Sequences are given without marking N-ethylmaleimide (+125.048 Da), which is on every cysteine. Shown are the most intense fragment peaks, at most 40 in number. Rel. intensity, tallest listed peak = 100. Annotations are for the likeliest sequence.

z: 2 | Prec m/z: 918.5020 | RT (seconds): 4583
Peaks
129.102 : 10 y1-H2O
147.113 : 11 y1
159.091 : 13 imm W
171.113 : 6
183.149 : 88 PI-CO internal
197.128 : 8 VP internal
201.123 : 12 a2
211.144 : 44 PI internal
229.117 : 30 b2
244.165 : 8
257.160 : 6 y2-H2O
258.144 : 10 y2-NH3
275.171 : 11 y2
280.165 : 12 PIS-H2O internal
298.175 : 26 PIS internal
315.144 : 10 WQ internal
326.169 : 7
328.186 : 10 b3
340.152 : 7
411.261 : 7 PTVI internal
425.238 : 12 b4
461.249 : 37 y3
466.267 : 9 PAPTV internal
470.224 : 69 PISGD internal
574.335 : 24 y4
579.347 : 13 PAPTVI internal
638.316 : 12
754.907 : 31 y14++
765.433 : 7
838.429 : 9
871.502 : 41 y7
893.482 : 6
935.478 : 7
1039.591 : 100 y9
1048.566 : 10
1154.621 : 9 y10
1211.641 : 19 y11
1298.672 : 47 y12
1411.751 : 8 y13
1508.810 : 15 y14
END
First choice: LDVPISGDPAPTVIWQK
Probability: 99%
Modified residues: none
Theoretical neutral mass: 1834.9829 Da
Share of listed intensity explained: 90%
Protein: Myosin-binding protein C, cardiac-type (Mybpc3, P56741)
Protein positions: 669-685
Species: Rattus norvegicus

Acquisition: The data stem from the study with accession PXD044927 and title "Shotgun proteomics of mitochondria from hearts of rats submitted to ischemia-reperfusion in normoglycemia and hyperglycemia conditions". Organism of origin: Rattus norvegicus. Study of how hyperglycemia affects heart sensitivity to ischemia-reperfusion. Isolated rat hearts were perfused ex vivo with normoglycemic or hyperglycemic Krebs-Henseleit buffer and submitted to ischemia-reperfusion, and cardiac mitochondria were analysed by label-free shotgun proteomics. Recorded for this sample: material: cardiac mitochondria; treatment: ex vivo ischemia-reperfusion; medium: hyperglycemic Krebs-Henseleit buffer. Cleavage enzyme: trypsin. Source instrument: Q Exactive HF.